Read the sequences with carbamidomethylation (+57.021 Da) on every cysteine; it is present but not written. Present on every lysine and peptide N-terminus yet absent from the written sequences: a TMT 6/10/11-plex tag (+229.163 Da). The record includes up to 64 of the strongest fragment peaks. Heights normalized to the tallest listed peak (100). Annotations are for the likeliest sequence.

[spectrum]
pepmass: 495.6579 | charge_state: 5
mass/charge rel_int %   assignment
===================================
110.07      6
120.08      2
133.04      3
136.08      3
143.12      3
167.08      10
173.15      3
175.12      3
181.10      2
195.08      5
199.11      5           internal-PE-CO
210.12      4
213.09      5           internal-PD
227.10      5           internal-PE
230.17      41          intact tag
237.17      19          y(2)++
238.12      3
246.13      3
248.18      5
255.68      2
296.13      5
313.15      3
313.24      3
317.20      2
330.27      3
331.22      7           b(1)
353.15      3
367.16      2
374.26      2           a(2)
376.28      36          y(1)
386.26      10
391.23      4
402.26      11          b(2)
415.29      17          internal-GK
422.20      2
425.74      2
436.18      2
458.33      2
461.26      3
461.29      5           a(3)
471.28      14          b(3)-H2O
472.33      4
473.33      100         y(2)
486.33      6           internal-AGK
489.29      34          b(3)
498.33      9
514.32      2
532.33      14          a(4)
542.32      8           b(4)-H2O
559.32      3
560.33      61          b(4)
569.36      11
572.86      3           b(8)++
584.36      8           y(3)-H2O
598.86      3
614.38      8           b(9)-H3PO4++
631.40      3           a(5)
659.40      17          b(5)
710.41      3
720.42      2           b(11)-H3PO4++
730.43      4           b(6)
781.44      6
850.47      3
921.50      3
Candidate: TASAVAGKT(ph)PDAS(ph)PEPK
Confidence: 99%
Modifications: phosphorylation on T9 and phosphorylation on S13
Matched intensity: 74%
Cleavages seen: 9 of 16
Protein: 26S proteasome non-ATPase regulatory subunit 1 (Psmd1, Q3TXS7)
Protein's organism: Mus musculus
Observed mass: 2473.253 Da
Order not shown by the fragments: G7-K8, T9-E15

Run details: Sample species: Mus musculus. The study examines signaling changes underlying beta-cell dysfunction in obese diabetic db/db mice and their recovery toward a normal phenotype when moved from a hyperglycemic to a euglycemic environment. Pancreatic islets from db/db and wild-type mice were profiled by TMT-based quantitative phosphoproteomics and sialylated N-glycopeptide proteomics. The sample: strain: C57BL/6J; material: pancreatic islets.